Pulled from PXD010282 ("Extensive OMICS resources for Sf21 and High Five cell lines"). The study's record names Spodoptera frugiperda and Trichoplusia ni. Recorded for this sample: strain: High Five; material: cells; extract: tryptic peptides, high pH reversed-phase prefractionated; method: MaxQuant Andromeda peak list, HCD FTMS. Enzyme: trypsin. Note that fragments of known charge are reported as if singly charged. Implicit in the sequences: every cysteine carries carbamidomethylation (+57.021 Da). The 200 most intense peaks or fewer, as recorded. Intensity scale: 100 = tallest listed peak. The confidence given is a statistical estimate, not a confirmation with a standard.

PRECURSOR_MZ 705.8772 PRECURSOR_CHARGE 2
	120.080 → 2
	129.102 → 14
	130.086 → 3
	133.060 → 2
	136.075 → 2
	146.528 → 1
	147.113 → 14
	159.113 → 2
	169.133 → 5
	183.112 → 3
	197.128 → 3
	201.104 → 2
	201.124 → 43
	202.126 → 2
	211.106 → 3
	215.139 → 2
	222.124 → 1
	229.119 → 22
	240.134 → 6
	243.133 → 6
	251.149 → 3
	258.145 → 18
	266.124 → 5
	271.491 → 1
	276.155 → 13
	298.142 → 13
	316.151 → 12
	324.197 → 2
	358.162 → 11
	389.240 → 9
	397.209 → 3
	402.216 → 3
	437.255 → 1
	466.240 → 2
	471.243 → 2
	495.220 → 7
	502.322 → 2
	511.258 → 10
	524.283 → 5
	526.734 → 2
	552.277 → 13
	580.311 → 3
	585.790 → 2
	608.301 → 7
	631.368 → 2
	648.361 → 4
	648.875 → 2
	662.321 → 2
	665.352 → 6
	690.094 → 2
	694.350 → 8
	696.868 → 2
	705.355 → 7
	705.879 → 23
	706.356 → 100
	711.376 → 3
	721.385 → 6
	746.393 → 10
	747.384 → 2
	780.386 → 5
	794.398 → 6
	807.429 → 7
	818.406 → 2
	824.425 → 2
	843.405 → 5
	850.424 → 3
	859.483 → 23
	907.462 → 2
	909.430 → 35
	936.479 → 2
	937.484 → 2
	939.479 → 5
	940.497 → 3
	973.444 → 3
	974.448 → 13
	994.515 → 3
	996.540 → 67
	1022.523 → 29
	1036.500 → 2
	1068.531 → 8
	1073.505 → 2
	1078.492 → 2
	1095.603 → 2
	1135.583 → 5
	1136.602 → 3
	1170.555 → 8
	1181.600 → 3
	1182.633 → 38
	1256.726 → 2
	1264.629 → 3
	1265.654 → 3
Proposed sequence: DISVHIDEIIEK, probability 99%
Bonds covered: 11 of 11 | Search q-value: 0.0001 | Protein: Coiled-coil domain-containing protein 43 (LOC113493237, A0A7E5VF59) | Species: Trichoplusia ni | Measured neutral mass: 1409.740 Da | Residues the ladder does not order: none
Fragment ions: y1-H2O = 129.102 | y1-NH3 = 130.086 | y1 = 147.113 | a2 = 201.124 | a2 13C = 202.126 | b2-H2O = 211.106 | int(EI-CO) = 215.139 | b2 = 229.119 | int(EI) = 243.133 | int(HI) = 251.149 | y2-H2O = 258.145 | y2 = 276.155 | b3-H2O = 298.142 | b3 = 316.151 | int(IDE) = 358.162 | y3 = 389.240 | b4-H2O = 397.209 | int(IDEI) = 471.243 | int(HIDE) = 495.220 | y4 = 502.322 | a5 = 524.283 | b5 = 552.277 | y5 = 631.368 | y11++ = 648.361 | b6 = 665.352 | precursor-H2O++ = 696.868 | precursor++ = 705.879 | y6 = 746.393 | b7 = 780.386 | y7 = 859.483 | b8 = 909.430 | a9 = 994.515 | y8 = 996.540 | b9 = 1022.523 | y9 = 1095.603 | b10 = 1135.583 | y10 = 1182.633 | b11 = 1264.629